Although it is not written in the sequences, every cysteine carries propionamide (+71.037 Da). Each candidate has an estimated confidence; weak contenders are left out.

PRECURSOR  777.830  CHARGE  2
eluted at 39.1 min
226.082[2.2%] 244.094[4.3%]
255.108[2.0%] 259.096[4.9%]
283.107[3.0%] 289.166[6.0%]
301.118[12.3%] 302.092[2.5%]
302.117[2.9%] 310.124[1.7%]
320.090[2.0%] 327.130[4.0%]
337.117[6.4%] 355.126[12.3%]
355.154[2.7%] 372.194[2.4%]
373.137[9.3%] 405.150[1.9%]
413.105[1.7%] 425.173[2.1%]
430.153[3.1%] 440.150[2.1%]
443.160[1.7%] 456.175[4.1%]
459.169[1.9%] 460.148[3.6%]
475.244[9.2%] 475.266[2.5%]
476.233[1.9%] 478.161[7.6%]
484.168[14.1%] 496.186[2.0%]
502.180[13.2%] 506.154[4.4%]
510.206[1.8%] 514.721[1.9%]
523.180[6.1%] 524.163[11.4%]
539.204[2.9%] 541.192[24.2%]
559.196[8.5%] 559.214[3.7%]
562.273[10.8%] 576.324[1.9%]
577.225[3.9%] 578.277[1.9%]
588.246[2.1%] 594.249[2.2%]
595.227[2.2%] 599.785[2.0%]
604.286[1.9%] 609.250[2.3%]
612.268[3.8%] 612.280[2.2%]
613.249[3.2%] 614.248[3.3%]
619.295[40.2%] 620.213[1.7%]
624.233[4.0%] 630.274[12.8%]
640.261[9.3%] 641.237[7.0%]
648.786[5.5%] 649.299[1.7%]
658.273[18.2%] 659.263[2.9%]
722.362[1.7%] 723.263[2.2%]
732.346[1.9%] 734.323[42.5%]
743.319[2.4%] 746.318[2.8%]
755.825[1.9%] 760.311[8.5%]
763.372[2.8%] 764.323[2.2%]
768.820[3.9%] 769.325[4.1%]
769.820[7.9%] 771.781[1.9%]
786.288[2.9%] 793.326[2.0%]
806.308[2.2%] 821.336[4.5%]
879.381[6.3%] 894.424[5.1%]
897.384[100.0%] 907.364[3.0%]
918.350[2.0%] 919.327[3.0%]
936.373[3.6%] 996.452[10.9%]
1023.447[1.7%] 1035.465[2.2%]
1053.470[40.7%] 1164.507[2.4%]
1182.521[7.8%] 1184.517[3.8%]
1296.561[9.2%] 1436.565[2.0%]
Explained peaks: 289.166 = y3 +GGR; 475.244 = y4 +W; 562.273 = y5 +S; 619.295 = y6 +G; 734.323 = y7 +N[+0.9840]; 897.384 = y8 +Y; 996.452 = y9 +V; 1053.470 = y10 +G; 1182.521 = y11 +E; 1296.561 = y12 +N; 648.786 = y12++; 259.096 = b2 +EE; 373.137 = b3 +N; 502.180 = b4 +E; 559.196 = b5 +G; 658.273 = b6 +V; 821.336 = b7 +Y; 936.373 = b8 +N[+0.9840]; 879.381 = y8-H2O; 1035.465 = y10-H2O; 1164.507 = y11-H2O; 355.126 = b3-H2O; 484.168 = b4-H2O; 541.192 = b5-H2O; 640.261 = b6-H2O; 641.237 = b6-NH3; 918.350 = b8-H2O; 919.327 = b8-NH3; 630.274 = a6; 768.820 = parent-H2O++; 769.325 = parent-NH3++; 226.082 = EN-H2O internal; 244.094 = EN internal; 283.107 = NEG-H2O internal; 301.118 = NEG internal
Best candidate: EENEGVYN[+0.9840]GSWGGR (99%)
Elemental formula: C65H91N19O26
Theoretical neutral mass: 1553.6383 Da
Share of listed intensity explained: 70%
Bonds covered: 10 of 13
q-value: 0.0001
Protein match: Alpha-aminoadipic semialdehyde dehydrogenase (ALDH7A1, P49419)
Residues: 49-62
Organism: Homo sapiens
Neutral mass: 1553.645 Da
Residues the ladder does not order: G12-R14

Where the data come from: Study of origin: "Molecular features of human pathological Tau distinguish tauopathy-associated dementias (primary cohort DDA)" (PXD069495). The sample was obtained from Homo sapiens. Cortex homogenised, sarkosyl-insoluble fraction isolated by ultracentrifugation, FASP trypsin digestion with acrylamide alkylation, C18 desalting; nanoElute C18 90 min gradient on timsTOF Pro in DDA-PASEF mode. The sample: material: cerebral cortex; clinical group: chronic traumatic encephalopathy; extract: sarkosyl-insoluble fraction. Cleavage enzyme: trypsin. The measurements were made on timsTOF Pro.